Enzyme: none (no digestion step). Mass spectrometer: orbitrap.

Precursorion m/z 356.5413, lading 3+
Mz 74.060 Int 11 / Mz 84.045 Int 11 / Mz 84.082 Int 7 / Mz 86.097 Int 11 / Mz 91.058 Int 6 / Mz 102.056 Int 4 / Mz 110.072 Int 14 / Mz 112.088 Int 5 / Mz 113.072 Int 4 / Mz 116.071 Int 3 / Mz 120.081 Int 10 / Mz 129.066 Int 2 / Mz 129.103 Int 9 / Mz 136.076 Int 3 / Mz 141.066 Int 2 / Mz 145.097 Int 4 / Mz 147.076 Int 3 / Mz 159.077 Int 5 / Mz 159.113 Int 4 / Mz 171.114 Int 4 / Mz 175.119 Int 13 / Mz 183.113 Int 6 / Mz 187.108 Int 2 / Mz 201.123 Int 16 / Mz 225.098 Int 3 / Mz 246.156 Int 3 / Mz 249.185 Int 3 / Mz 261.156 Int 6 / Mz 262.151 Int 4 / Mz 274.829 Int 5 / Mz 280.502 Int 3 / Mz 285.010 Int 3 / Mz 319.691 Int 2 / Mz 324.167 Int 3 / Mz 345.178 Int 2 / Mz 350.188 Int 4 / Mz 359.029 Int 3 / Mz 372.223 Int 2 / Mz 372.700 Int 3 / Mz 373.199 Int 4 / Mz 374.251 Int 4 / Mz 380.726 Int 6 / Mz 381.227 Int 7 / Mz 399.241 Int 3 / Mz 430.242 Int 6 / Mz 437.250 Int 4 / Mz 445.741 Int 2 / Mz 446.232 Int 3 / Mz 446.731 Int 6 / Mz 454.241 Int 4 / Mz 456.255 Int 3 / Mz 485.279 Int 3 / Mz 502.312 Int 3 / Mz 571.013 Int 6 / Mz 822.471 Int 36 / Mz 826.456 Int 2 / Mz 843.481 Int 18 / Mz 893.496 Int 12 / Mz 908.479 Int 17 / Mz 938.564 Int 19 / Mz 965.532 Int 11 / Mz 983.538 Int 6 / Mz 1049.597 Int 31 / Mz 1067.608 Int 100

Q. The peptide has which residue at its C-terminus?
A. R, that is, arginine.

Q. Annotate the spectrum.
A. 175.119 [y1]; 262.151 [y2]; 430.242 [y4]; 280.502 [y7+++]; 938.564 [y8]; 319.691 [b5++]; 893.496 [b8]; 822.471 [y7-NH3]; 102.056 [a1]; 201.123 [a2]; 1067.608 [parent]; 84.045 [immonium E-H2O]; 112.088 [immonium R-NH3]

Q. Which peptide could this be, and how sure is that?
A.
1. EVPRRPASR: 90%